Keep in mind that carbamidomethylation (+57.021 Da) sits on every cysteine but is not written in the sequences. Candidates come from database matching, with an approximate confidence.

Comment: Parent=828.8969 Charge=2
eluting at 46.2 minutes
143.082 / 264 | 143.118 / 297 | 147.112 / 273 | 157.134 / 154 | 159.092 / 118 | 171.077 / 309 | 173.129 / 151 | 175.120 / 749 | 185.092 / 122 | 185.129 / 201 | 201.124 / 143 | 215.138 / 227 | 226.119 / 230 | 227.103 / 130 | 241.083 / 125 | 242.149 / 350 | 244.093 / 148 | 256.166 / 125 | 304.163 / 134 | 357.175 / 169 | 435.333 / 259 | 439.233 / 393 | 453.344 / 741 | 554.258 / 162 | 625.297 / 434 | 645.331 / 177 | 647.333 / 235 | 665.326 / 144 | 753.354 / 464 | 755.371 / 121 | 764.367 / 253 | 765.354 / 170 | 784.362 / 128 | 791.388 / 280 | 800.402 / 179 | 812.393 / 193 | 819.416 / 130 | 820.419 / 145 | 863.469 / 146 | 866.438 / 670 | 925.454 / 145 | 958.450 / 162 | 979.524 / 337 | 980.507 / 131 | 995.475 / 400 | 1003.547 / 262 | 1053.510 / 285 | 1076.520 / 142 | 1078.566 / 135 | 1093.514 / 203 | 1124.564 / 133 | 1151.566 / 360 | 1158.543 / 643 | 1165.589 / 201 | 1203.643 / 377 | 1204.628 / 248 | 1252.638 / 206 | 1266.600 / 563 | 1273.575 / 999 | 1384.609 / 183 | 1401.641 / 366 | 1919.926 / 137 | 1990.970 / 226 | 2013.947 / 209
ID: AALQDYELQADTYR
Conf.: confident, 99%
PTMs: none; Molecular formula: C72H109N19O26; Theoretical neutral mass: 1655.7791 Da; Precursor mass error: +0.1 ppm; Matched intensity: 36%; Backbone bonds with an ion: 11 of 13; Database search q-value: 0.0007; From protein: Envoplakin (EVPL, Q92817); Location: 816-829; Cleavage: one end was not made by the enzyme
Peak identities: b2+ (143.082), y1+ (175.120), b3+ (256.166), internal LQD (357.175), y3+ (439.233), y4+ (554.258), y5+ (625.297), y6+ (753.354), y7+ (866.438), y8+ (995.475), y9+ (1158.543), y10+ (1273.575), y11-NH3+ (1384.609), y11+ (1401.641)

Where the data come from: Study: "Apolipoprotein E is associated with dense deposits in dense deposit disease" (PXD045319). This one is from Homo sapiens. Conditions of this sample: material: laser-microdissected glomeruli (FFPE kidney biopsy); clinical group: dense deposit disease. Proteins were cut into peptides with trypsin.